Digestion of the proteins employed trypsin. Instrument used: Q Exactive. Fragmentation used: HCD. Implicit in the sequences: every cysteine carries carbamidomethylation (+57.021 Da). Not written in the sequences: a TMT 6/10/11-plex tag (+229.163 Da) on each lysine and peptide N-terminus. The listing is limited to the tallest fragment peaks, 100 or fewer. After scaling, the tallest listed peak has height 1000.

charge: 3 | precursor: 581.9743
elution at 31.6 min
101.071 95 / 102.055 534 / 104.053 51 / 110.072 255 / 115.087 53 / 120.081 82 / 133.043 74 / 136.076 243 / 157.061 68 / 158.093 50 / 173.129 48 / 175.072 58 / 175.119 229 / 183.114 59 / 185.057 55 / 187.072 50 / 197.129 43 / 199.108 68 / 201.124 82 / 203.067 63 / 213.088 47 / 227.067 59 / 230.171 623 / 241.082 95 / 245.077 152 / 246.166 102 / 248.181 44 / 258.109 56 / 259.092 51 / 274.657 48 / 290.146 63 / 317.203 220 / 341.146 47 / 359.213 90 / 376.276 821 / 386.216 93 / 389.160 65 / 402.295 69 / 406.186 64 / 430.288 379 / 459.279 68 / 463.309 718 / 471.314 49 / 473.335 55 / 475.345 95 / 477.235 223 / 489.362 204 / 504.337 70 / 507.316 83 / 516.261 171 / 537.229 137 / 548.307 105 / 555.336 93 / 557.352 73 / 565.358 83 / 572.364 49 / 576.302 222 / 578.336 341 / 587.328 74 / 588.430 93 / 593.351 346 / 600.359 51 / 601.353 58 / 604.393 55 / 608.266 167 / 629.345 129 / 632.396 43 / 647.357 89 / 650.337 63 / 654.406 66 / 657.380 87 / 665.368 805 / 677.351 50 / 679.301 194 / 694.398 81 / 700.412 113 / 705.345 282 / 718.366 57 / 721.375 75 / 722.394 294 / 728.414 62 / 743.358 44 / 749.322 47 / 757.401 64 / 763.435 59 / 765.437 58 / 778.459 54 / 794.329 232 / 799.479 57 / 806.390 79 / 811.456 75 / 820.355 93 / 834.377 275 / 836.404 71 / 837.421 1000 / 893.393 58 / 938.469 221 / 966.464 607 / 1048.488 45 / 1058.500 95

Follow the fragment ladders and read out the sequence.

Precursor m/z = 581.9743, charge = 3+, neutral mass = 1742.901 Da.

For the y series, read from the C-terminus and start from water plus a proton (19.018):
y1 376.276: +357.258 = K(+229.16)
y2 463.309: +87.033 = S
y3 578.336: +115.027 = D
y4 665.368: +87.032 = S
y5 778.459: +113.091 = L/I
Last y -> MH+ (whole peptide): 965.45 = an unassigned stretch

b ions read from the N-terminal end; the starting point is a proton (1.007):
b1 317.203: +316.196 = S with the terminal +229.16
b2 430.288: +113.085 = L/I
b3 593.351: +163.063 = Y
b4 722.394: +129.043 = E
b5 837.421: +115.027 = D
b6 966.464: +129.043 = E

Record: peptide SLYEDEISDSK, matched; mass 1742.898 Da, calculated. These steps cannot tell L from I.

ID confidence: almost certain
Fragment ions: [(102.06, "Imm-E"), (136.08, "Imm-Y"), (173.13, "int(IS-CO)"), (175.07, "int(SD-CO)"), (183.11, "int(IS-H2O)"), (185.06, "int(SD-H2O)"), (201.12, "int(IS)"), (203.07, "int(SD)"), (227.07, "int(ED-H2O)"), (230.17, "tag ion"), (245.08, "int(ED)"), (317.20, "b1"), (376.28, "y1"), (402.30, "a2"), (430.29, "b2"), (463.31, "y2"), (565.36, "a3"), (576.30, "precursor-NH3+++"), (578.34, "y3"), (593.35, "b3"), (647.36, "y4-H2O"), (665.37, "y4"), (694.40, "a4"), (722.39, "b4"), (778.46, "y5"), (837.42, "b5"), (938.47, "a6"), (966.46, "b6")]